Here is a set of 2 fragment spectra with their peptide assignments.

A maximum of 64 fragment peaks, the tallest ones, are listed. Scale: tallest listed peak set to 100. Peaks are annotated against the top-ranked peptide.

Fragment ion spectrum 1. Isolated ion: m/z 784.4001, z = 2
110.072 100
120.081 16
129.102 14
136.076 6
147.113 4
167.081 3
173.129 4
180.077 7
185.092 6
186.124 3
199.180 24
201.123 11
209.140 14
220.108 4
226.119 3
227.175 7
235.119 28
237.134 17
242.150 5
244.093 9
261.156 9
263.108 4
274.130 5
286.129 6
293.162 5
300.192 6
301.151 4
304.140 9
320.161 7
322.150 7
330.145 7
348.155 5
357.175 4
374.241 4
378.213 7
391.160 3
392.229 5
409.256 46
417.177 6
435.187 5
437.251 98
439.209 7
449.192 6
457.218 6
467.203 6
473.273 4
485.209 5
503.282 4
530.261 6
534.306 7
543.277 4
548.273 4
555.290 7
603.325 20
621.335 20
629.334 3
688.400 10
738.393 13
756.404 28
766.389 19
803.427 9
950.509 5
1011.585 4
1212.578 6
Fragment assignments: [(120.081, "imm F"), (129.102, "y1-H2O"), (147.113, "y1"), (199.180, "a2"), (227.175, "b2"), (261.156, "y2"), (374.241, "y3"), (503.282, "y4"), (688.400, "y6"), (803.427, "y7")]
Plausible peptides:
#1 LLQ(+0.98)DFFN(+0.98)GKELNK, probability 0.85
#2 something unlisted, probability 0.15

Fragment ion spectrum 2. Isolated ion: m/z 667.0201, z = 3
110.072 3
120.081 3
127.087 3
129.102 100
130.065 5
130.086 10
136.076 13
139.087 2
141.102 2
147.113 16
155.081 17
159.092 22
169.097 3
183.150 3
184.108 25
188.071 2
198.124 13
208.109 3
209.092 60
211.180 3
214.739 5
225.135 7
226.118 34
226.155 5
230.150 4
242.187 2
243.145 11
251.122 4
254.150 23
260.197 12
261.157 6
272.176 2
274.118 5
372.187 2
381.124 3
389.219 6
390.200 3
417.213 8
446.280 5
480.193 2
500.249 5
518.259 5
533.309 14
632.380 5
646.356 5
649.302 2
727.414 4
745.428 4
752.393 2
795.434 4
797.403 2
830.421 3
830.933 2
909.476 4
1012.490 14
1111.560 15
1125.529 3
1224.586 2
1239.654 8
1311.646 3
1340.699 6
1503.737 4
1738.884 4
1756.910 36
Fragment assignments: [(127.087, "int PG-CO"), (129.102, "y1-H2O"), (130.086, "y1-NH3"), (136.076, "imm Y"), (147.113, "y1"), (155.081, "int PG"), (159.092, "imm W"), (225.135, "b2-H2O"), (226.118, "b2-NH3"), (226.155, "int KP"), (230.150, "int TK"), (242.187, "y2-H2O"), (243.145, "b2"), (254.150, "int PGV"), (260.197, "y2"), (274.118, "int SW"), (372.187, "b7-NH3²⁺"), (381.124, "int CNY"), (389.219, "y6-H2O²⁺"), (417.213, "int PGVY"), (446.280, "y3"), (480.193, "int VCNY"), (518.259, "int PGVYT"), (533.309, "y4"), (632.380, "y5"), (646.356, "int PGVYTK"), (752.393, "y12²⁺"), (795.434, "y6"), (830.421, "y14²⁺"), (909.476, "y7"), (1012.490, "y8"), (1111.560, "y9"), (1239.654, "y10"), (1340.699, "y11"), (1738.884, "y15-H2O"), (1756.910, "y15")]
Plausible peptides:
#1 NKPGVYTKVCNYVSWIK, probability 0.99

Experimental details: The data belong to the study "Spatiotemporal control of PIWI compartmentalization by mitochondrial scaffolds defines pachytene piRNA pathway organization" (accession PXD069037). The material is from Mus musculus. The study asks how the mitochondrial scaffold protein ASZ1 organises pachytene piRNA biogenesis. ASZ1 was immunoprecipitated from adult wild-type mouse testes, with rabbit IgG as the control, and co-purifying proteins were identified by mass spectrometry. Proteolysis was carried out with trypsin. The instrument was Q Exactive. Processing: isotope clusters collapsed and converted to charge 1; other peaks left as measured.